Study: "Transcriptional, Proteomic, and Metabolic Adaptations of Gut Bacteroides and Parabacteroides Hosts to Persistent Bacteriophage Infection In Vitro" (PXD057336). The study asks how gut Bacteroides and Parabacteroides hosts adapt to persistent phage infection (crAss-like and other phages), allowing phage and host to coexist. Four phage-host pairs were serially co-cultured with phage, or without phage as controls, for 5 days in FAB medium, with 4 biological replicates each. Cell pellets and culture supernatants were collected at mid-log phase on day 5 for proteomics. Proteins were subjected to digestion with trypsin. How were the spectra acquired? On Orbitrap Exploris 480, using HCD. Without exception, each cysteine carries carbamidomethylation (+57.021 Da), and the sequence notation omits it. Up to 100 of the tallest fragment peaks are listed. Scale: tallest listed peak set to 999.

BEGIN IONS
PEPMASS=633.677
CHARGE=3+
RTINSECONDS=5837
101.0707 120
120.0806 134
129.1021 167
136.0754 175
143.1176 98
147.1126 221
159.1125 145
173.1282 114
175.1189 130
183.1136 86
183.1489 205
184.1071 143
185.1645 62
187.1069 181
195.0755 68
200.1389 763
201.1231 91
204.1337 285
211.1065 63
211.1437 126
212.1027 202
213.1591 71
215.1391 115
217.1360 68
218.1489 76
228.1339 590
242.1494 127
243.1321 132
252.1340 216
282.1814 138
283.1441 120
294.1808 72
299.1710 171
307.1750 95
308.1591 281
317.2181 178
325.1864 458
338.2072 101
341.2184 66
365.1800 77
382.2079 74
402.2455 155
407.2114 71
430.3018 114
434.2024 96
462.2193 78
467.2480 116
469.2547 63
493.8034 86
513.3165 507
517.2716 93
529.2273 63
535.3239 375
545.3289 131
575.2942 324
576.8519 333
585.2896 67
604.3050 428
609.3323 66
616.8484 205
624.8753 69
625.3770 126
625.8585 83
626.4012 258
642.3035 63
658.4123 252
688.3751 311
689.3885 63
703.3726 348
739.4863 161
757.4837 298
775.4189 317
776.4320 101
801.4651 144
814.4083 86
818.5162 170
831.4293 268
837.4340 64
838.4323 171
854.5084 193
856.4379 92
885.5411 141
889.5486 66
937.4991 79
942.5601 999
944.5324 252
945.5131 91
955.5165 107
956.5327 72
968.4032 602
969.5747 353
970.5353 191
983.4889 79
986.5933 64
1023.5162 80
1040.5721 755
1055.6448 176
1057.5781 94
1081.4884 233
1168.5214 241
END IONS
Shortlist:
- VQLDEIGTVLQVSDGVAR: high, 99%
Elemental formula: C81H139N23O29; Monoisotopic mass: 1898.0109 Da; Share of listed intensity explained: 20%; From protein: ATP synthase subunit alpha (atpA, A0A6N2U709); Location: 25-42; Organism: Bacteroides intestinalis; Precursor neutral mass: 1898.009 Da; Order not fixed by the main ion series: V1-Q2, D4-E5, I6-T8, G15-A17
Explained peaks:
200.1389	a(2)
228.1339	b(2)
604.3050	y(6)
703.3726	y(7)
831.4293	y(8)
838.4323	b(8)-H2O
402.2455	y(4)
175.1189	y(1)
101.0707	imm. Q
955.5165	b(9)
517.2716	y(5)
856.4379	b(8)
814.4083	y(8)-NH3
937.4991	b(9)-H2O
407.2114	y(8)-H2O 2+
585.2896	b(5)
341.2184	b(3)
211.1065	b(2)-NH3
Probably co-isolated: NPIGQVIDILGK, charge 2, m/z 633.87; its peaks: y(1) 147.1126, y(2) 204.1337, b(2) 212.1027, y(3) 317.2181, b(3) 325.1864, b(4) 382.2079, y(4) 430.3018, y(5) 545.3289, b(6) 609.3323, y(6) 658.4123, y(7) 757.4837, y(8) 885.5411, y(9) 942.5601, y(10) 1055.6448